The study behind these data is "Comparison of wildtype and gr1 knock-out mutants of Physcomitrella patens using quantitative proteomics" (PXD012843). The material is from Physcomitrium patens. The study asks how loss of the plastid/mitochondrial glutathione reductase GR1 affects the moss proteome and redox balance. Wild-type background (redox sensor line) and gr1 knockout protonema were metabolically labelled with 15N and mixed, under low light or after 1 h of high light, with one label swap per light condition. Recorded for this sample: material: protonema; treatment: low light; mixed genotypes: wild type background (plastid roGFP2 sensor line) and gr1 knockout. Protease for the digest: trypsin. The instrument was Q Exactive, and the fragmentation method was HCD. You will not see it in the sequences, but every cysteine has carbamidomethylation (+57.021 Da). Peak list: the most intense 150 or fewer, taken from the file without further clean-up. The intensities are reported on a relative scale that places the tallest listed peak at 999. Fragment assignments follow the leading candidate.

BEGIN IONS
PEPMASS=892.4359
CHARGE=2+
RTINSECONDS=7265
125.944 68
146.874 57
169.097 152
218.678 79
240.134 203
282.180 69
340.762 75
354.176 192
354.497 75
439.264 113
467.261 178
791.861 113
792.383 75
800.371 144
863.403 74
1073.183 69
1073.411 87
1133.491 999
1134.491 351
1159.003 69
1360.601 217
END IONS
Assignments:
169.097,internal PA
240.134,internal PAA
282.180,b3
354.176,internal PAAN
467.261,internal PAANL
791.861,y14-NH3²⁺
800.371,y14²⁺
1133.491,y9
1134.491,y9 13C
1360.601,y11
Putative peptide: ALPAANLPEDCNTIER [highly likely]
Precursor error: +0.1 ppm; Share of listed intensity explained: 76%; Backbone bonds with an ion: 4 of 15; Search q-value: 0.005; Precursor neutral mass: 1782.857 Da; Order not fixed by the main ion series: A1-L2, N6-L7, P8-R16